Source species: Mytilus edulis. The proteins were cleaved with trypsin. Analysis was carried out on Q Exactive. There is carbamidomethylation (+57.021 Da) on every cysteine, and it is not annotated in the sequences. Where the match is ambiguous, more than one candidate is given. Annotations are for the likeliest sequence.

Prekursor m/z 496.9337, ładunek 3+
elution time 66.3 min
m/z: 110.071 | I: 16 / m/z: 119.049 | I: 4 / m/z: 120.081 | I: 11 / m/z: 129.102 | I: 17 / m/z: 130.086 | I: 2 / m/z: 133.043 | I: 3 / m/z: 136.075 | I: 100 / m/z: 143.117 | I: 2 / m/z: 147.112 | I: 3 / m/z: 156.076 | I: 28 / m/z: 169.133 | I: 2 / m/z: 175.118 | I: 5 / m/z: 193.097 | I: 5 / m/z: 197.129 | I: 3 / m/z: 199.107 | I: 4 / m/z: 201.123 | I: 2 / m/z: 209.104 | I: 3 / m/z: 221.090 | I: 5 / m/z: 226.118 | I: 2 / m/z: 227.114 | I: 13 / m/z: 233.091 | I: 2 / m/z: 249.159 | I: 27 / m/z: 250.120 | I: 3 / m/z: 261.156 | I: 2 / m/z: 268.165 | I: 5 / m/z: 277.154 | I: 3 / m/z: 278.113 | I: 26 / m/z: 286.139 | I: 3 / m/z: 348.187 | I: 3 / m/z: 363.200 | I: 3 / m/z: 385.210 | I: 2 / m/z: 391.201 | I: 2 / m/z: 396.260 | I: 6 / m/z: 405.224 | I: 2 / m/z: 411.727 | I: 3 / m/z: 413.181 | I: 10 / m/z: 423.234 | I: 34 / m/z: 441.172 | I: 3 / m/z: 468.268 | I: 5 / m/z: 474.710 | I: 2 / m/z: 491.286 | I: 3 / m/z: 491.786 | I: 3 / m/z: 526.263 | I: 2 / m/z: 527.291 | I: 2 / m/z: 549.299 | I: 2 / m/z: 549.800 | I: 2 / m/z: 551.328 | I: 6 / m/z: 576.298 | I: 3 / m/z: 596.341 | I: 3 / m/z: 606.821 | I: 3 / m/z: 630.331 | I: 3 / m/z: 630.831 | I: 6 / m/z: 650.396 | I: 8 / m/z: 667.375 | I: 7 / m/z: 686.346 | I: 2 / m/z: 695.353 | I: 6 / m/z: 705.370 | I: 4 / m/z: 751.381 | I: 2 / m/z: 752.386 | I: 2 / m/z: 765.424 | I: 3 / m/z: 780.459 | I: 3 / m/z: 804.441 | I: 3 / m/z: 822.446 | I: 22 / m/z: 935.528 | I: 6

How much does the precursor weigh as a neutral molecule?
1487.779 Da. Working: subtract the proton mass 1.00728 from the m/z, then multiply by 3.

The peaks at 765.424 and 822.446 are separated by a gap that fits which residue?
The peaks are 57.022 apart, matching glycine (G) with residue mass 57.021.

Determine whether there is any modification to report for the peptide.
Modifications to report: none.

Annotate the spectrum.
- 156.076: y1
- 227.114: y2
- 423.234: y4
- 551.328: y5
- 650.396: y6
- 765.424: y7
- 822.446: y8
- 411.727: y8(2+)
- 935.528: y9
- 468.268: y9(2+)
- 549.800: y10(2+)
- 606.821: y12(2+)
- 277.154: b2
- 391.201: b4
- 209.104: y2-18
- 405.224: y4-18
- 804.441: y8-18
- 249.159: a2
- 363.200: a4
- 169.133: internal-PV-28
- 193.097: internal-YG-28
- 197.129: internal-PV
- 221.090: internal-YG
- 268.165: internal-PVA
- 278.113: internal-YGG
- 286.139: internal-IGD
- 385.210: internal-IGDV
- 396.260: internal-KPVA
- 441.172: internal-YGGY
- 110.071: imm H
- 136.075: imm Y

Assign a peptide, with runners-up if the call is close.
IYGGYIGDVKPVAH, confident

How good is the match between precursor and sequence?
With a calculated m/z of 496.9330, the error comes to +1.3 ppm.

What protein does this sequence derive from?
THD domain-containing protein (MEDL_58070, A0A8S3UIX5), residues 64 to 77.